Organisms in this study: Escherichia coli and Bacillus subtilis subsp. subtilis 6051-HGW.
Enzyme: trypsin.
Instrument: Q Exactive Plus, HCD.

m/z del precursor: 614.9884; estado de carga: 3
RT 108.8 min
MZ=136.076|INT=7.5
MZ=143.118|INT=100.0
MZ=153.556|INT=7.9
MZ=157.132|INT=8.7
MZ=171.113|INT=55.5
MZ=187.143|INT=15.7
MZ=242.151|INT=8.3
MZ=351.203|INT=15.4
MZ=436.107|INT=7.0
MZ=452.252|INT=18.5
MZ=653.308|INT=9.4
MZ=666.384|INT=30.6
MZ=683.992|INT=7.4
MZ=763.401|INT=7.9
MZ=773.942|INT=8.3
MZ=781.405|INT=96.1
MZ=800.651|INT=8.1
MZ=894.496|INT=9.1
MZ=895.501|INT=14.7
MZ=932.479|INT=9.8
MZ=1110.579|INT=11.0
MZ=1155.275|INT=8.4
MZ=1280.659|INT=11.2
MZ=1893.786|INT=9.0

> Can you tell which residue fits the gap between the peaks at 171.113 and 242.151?
The difference is 71.038, which corresponds to alanine (A), residue mass 71.037.

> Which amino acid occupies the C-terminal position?
K = lysine.

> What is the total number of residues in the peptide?
Length: 18 residues.

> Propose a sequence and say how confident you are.
AVASSFGLDTIDTLTGFK
Confidence: 0.99
Next best: none found

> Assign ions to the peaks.
143.118 -> a2; 171.113 -> b2; 242.151 -> b3; 351.203 -> y3; 452.252 -> y4; 666.384 -> y6; 763.401 -> y7-H2O; 781.405 -> y7; 894.496 -> y8; 1110.579 -> y10

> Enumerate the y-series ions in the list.
y3, y4, y6, y7, y8 and y10.

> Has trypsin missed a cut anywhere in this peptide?
No.